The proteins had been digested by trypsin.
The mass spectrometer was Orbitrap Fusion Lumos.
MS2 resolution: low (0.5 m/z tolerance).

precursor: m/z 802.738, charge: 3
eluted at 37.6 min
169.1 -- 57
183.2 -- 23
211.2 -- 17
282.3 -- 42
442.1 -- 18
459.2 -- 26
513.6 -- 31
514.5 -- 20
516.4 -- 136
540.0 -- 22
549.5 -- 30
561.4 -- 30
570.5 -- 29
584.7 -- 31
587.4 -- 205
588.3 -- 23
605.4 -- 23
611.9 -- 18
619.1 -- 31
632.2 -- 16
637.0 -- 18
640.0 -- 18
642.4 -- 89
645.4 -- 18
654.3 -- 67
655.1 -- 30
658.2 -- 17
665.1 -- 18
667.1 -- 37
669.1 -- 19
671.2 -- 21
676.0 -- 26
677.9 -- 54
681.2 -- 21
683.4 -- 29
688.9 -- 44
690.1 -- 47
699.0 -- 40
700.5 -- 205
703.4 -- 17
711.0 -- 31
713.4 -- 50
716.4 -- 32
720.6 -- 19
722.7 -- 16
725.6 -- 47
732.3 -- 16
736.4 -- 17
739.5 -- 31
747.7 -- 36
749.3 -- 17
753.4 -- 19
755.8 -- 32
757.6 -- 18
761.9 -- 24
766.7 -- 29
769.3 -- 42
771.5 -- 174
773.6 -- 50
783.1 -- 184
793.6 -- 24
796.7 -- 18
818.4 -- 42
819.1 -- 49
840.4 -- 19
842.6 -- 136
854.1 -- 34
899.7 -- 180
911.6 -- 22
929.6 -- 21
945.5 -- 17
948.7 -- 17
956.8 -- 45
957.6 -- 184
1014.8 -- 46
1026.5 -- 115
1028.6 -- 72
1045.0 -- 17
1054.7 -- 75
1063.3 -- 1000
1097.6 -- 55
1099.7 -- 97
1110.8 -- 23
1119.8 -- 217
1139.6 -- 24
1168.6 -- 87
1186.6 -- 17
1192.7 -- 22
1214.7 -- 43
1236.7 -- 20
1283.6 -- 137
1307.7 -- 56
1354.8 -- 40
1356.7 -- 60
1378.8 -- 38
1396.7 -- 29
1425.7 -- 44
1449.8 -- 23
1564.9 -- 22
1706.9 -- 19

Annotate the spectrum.
* 459.2 = y4
* 516.4 = y5 +G
* 587.4 = y6 +A
* 700.5 = y7 +L
* 771.5 = y8 +A
* 842.6 = y9 +A
* 957.6 = y10 +D
* 1028.6 = y11 +A
* 1099.7 = y12 +A
* 1214.7 = y13 +D
* 1356.7 = y15 +AA
* 899.7 = y19 2+
* 1063.3 = y22 2+ +PDD
* 1119.8 = y23 2+ +L
* 1168.6 = y24 2+ +P
* 169.1 = b2 +AP
* 282.3 = b3 +L
* 1192.7 = b12
* 1307.7 = b13 +D
* 1378.8 = b14 +A
* 690.1 = b14 2+
* 1449.8 = b15 +A
* 725.6 = b15 2+
* 1564.9 = b16 +D
* 783.1 = b16 2+
* 818.4 = b17 2+ +A
* 1706.9 = b18 +A
* 854.1 = b18 2+
* 588.3 = y6 isotope

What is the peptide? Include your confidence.
APLPDDVRADAADAADAALAGLNGR - near certain, 99%

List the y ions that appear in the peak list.
y4, y5, y6, y7, y8, y9, y10, y11, y12, y13, y15, y19, y22, y23 and y24.

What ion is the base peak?
m/z 1063.3 is identified as y22 2+, representing the last 22 residues (PDDVRADAADAADAALAGLNGR), charge 2+.

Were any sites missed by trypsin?
Count: 1. Location: after R8.

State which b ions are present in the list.
b2, b3, b12, b13, b14, b15, b16, b17 and b18.